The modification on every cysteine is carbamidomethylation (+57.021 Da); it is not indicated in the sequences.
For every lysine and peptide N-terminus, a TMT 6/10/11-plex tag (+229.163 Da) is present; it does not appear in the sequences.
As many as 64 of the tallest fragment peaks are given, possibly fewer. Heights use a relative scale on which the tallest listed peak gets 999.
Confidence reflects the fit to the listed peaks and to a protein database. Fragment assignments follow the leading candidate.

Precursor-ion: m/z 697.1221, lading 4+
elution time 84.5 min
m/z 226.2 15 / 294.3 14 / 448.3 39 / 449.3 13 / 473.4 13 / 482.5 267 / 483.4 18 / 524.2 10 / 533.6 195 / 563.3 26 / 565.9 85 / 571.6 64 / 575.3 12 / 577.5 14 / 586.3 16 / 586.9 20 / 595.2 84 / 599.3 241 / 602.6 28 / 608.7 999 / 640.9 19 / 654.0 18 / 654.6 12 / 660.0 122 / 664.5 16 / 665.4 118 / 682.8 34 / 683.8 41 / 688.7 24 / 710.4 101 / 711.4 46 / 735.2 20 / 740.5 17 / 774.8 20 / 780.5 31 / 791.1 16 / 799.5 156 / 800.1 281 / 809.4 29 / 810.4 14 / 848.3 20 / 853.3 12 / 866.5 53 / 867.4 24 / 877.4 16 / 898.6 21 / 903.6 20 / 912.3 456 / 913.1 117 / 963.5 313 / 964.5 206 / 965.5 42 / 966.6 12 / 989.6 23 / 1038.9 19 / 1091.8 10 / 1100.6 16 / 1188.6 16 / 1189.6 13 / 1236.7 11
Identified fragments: y3 (448.3), y4 (563.3), y5 (710.4), y6 (809.4), y7 (866.5), y8 (963.5), y8++ (482.5), y10 (1188.6), y10++ (595.2), b10++ (799.5), b10+++ (533.6), b11++ (848.3), b11+++ (565.9), b12++ (912.3), b12+++ (608.7), y3 isotope (449.3), y5 isotope (711.4), y6 isotope (810.4), y7 isotope (867.4), y8 isotope (964.5), y10 isotope (1189.6)
Top candidate: KPCNRPSGLEPQPGVFDCLR (confident, 99%)
Elemental formula: C115[13C]8H199N33[15N]2O34S2
Calculated mass: 2784.4569 Da
Precursor mass error: +0.9 ppm
Explained intensity: 67%
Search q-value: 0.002
Protein match: Tyrosine-protein kinase ZAP-70 (ZAP70, P43403)
Location: 100-119
Neutral mass: 2784.459 Da
Residues whose order the peaks leave open: K1-E10, C18-R20

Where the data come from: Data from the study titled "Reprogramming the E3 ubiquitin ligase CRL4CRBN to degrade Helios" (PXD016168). Organism of origin: Homo sapiens. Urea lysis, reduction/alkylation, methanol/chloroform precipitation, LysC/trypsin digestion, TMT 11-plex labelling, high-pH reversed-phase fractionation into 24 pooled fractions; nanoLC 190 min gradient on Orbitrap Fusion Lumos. Cleavage enzyme: trypsin. For these measurements the instrument was Orbitrap Fusion Lumos and fragmentation was done by CID. Fragment masses are of low resolution, good to about 0.5 m/z.